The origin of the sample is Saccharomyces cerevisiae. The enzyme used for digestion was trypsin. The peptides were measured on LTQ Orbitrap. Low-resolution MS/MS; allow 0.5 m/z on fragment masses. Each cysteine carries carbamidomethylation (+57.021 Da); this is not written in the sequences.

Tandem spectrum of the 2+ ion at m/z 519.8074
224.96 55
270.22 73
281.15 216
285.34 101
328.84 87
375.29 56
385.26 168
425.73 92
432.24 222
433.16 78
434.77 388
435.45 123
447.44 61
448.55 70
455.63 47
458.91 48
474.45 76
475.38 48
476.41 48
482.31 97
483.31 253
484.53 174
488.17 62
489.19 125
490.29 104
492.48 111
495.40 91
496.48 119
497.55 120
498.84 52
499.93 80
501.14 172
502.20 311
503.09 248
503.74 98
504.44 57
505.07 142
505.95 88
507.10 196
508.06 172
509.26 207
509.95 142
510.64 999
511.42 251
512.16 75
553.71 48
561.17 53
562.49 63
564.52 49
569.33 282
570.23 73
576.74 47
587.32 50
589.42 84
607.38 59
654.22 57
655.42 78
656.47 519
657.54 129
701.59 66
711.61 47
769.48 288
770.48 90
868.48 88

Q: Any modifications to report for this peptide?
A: Nope.

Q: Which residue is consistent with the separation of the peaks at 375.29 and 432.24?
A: Taking the difference yields 56.95, in agreement with glycine (G), residue mass 57.02.

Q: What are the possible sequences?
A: GIVLSHGSIR
P(correct): 0.99
Alternatives: none

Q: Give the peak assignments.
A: 285.34 -> y5++; 328.84 -> y6++; 375.29 -> y3; 385.26 -> y7++; 432.24 -> y4; 433.16 -> y4 isotope; 434.77 -> y8++; 510.64 -> p-H2O++; 569.33 -> y5; 570.23 -> y5 isotope; 589.42 -> b6-H2O; 607.38 -> b6; 656.47 -> y6; 657.54 -> y6 isotope; 769.48 -> y7; 770.48 -> y7 isotope; 868.48 -> y8

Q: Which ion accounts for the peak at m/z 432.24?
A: The peak at m/z 432.24 is assigned to y4, which represents the last 4 residues (GSIR), charge 1+.

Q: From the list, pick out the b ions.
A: b6.